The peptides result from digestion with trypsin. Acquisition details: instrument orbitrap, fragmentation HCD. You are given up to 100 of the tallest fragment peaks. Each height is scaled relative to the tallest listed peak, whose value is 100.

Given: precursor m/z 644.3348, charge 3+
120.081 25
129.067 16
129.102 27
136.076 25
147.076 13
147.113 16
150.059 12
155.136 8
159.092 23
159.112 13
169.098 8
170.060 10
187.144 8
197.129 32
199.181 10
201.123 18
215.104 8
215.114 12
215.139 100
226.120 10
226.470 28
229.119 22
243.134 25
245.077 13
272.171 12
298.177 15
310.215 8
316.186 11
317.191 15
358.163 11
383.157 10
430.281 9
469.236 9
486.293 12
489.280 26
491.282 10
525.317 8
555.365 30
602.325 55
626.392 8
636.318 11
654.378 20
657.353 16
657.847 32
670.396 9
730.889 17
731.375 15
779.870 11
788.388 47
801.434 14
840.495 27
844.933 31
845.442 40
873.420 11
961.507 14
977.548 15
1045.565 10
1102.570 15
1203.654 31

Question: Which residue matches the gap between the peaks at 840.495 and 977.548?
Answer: Observed difference: 137.053. Matching residue: histidine (H). Residue mass: 137.059.

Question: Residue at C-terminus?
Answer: The residue is arginine (R).

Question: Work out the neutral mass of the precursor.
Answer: Result 1929.983 Da; calc: (m/z − 1.00728) × 3.

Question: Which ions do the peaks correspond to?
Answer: a2 215.139 | y11^2 602.325 | y14^2 788.388 | y15^2 13C 845.442 | y12-NH3^2 657.847 | y15^2 844.933 | y11 1203.654 | y5 555.365 | y8 840.495 | y9^2 489.280 | b2 243.134 | internal LD 229.119 | internal LD-CO 201.123 | y13^2 730.889 | y12-H2O^2 657.353 | y9 977.548 | internal DE 245.077 | y2 272.171 | internal LDE 358.163 | y14-NH3^2 779.870 | internal QP 226.120 | y6 670.396

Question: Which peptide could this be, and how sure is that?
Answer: EILDEQPEHGLDLGLPR
Match confidence: 0.99

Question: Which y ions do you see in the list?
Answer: y2, y5, y6, y8, y9, y11, y13, y14 and y15.

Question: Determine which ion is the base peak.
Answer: It is a2 at m/z 215.139: the first 2 residues (EI), charge 1+, minus CO.

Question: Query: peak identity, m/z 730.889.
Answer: m/z 730.889: y13^2, the last 13 residues (EQPEHGLDLGLPR), charge 2+.